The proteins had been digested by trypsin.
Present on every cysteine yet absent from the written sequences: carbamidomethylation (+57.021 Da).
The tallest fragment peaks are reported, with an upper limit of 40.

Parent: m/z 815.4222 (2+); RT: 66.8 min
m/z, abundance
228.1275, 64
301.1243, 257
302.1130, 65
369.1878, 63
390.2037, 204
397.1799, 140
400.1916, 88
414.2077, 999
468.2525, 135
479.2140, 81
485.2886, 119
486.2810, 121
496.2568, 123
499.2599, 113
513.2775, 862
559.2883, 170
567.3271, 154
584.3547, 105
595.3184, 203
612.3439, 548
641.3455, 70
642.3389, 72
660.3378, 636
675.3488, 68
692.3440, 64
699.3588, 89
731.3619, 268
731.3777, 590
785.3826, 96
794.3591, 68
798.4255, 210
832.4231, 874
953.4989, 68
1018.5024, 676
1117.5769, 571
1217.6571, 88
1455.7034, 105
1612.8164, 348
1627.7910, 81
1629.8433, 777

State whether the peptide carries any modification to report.
Negative.

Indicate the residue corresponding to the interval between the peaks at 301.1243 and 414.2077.
The residue matching the gap of 113.0834 is leucine or isoleucine (L/I), residue mass 113.0841.

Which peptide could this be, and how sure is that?
WNLVVWTAGNVSQR (firm)

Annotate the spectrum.
b2 301.12
y3 390.20
b3-NH3 397.18
b3 414.21
b4-NH3 496.26
b4 513.28
y10 2+ 559.29
a5 584.35
b5-NH3 595.32
b5 612.34
y6-H2O 642.34
y6 660.34
y7 731.38
b6 798.43
y8 832.42
b8-NH3 953.50
y9 1018.50
y10 1117.58
b13 1455.70
precursor 1629.84